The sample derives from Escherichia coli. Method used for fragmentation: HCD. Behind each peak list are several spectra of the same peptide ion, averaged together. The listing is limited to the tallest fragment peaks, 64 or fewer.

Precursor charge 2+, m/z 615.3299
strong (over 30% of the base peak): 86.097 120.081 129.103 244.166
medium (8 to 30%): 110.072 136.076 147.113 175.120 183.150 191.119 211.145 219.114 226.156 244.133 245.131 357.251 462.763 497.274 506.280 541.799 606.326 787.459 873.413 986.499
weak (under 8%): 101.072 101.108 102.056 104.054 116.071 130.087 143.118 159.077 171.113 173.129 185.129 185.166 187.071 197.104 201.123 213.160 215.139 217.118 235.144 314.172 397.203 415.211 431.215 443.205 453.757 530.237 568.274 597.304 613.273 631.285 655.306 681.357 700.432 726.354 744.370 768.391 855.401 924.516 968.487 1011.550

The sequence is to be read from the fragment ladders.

Precursor m/z 615.3299, charge 2+, neutral mass 1228.645 Da.

Here is the y series, read from the C-terminus and starting from water plus a proton (19.018):
y1 147.113: +128.095 = K
y2 244.166: +97.053 = P
y3 357.251: +113.085 = L/I
y ion 700.432: +343.181 = a gap that this step does not resolve
y ion 787.459: +87.027 = S
y ion 924.516: +137.057 = H
y ion 1011.550: +87.034 = S
Between the last y ion and the whole peptide (MH+): 218.10 = a gap that could be A + F

b ladder, starting at 1.007 for a proton, read from the N-terminus:
b2 219.114: +218.107 = a gap that could be A + F
b4 443.205: +224.091 = a gap that could be H + S
b5 530.237: +87.032 = S
b6 631.285: +101.048 = T
b7 744.370: +113.085 = L/I
b8 873.413: +129.043 = E
b9 986.499: +113.086 = L/I
From the last b ion to the whole peptide (MH+, less water): 225.14 = a gap that could be K + P

That gives (218.107 Da)SHSTLELPK; these steps do not settle the rest. L is written for L/I.

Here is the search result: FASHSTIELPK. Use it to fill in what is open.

The gap of 218.107 is FA, calculated 218.106.
Peptide mass: 1228.645 Da (calculated).

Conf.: firm, 99%
Matched peaks: 86.10 imm L/I; 101.11 imm K; 102.06 imm E; 110.07 imm H; 120.08 imm F; 129.10 y1-H2O; 130.09 y1-NH3; 147.11 y1; 159.08 internal AS; 183.15 internal LP-CO; 191.12 a2; 211.15 internal LP; 215.14 internal TI; 219.11 b2; 226.16 y2-H2O; 244.17 y2; 357.25 y3; 415.21 a4; 431.22 internal STIE; 443.21 b4; 453.76 y8-H2O 2+; 462.76 y8 2+; 497.27 y9-H2O 2+; 506.28 y9 2+; 530.24 b5; 541.80 y10 2+; 606.33 parent-H2O 2+; 613.27 b6-H2O; 631.29 b6; 700.43 y6; 726.35 b7-H2O; 744.37 b7; 787.46 y7; 855.40 b8-H2O; 873.41 b8; 924.52 y8; 968.49 b9-H2O; 986.50 b9; 1011.55 y9